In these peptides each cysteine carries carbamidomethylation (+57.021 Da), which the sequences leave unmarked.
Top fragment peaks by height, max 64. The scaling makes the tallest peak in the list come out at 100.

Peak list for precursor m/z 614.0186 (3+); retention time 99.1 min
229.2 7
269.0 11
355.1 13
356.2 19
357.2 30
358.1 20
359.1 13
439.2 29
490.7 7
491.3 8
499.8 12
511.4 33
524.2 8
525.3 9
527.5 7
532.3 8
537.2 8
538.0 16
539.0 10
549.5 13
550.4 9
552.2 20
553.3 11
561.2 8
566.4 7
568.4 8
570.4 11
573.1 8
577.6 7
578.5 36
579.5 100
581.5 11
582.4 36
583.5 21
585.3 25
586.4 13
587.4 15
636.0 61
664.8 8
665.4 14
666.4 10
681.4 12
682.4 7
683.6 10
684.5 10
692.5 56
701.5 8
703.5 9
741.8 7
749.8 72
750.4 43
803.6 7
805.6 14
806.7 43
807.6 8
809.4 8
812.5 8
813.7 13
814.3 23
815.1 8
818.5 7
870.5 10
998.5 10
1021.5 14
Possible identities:
  EVIDLLK[Label:13C(6)15N(2)]PDQVEGIQK[Label:13C(6)15N(2)], firm
Modified residues: a heavy SILAC label on K7 and a heavy SILAC label on K16 | Chemical formula: C69[13C]12H138N16[15N]4O27 | Precursor mass error: +0.8 ppm | Explained intensity: 47% | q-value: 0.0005 | Source protein: Kinectin (KTN1, Q86UP2) | Protein positions: 250-265 | Organism: Homo sapiens | Precursor neutral mass: 1839.034 Da
Ion assignments: b2 = 229.2, b4-H2O = 439.2, y9²⁺ = 511.4, b5-H2O = 552.2, b5 = 570.4, y10²⁺ = 579.5, y5 = 582.4, y11²⁺ = 636.0, b6-H2O = 665.4, y6 = 681.4, b6 or y12-H2O²⁺ = 683.6, y12²⁺ = 692.5, y13²⁺ = 749.8, y14²⁺ = 806.7, y7 = 809.4, y9 = 1021.5

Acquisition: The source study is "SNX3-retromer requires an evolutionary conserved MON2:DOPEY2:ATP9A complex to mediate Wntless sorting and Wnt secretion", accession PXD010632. The sample was prepared from Homo sapiens. Sample details: strain: RPE-1; material: cell lysate; extract: GFP nanotrap immunoprecipitation; silac channels: GFP (light), GFP-SNX3 (medium), GFP-SNX12 (heavy). Protein cleavage by trypsin. The instrument in this experiment was LTQ Orbitrap Velos; ions were fragmented by CID. MS2 resolution: low (0.5 m/z tolerance).